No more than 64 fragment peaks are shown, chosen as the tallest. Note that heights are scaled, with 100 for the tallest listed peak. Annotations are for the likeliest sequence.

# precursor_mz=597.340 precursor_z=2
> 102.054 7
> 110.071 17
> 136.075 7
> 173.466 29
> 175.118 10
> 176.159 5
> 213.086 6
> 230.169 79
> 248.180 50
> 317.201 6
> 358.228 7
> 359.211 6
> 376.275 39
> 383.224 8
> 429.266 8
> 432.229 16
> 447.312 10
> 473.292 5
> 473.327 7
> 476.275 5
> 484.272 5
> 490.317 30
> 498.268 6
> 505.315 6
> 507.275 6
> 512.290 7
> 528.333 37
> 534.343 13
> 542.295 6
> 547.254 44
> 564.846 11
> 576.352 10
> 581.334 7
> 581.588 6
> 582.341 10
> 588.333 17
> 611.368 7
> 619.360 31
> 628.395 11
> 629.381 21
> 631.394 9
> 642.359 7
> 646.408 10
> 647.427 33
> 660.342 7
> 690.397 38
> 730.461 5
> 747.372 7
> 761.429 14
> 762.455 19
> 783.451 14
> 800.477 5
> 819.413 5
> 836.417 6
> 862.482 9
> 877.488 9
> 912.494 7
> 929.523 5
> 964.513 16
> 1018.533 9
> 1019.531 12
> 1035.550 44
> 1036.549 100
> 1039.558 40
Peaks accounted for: 230.169 = tag ion | 317.201 = b(1) | 376.275 = y(1) | 432.229 = b(2) | 447.312 = y(2) | 534.343 = y(3) | 547.254 = b(3) | 588.333 = precursor-H2O^2 | 647.427 = y(4) | 660.342 = b(4) | 747.372 = b(5) | 762.455 = y(5) | 877.488 = y(6)
Candidates, best first: {"[+229.1629]-SDDLSAK[+229.1629]": 0.99}
Modified residues: a TMT 6/10/11-plex tag on the N-terminus and a TMT 6/10/11-plex tag on K7 | Explained intensity: 28% | Backbone bonds with an ion: 6 of 6 | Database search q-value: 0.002 | Organism: Chaetomium thermophilum | Precursor neutral mass: 1192.665 Da | Cleavage: one end was not made by the enzyme | Stretches of unproven order: none

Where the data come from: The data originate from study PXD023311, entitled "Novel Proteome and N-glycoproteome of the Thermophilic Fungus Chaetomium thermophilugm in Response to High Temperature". The specimen is from Thermochaetoides thermophila. The protease here was trypsin. The mass spectrometer used was Q Exactive Plus, with HCD as the fragmentation method.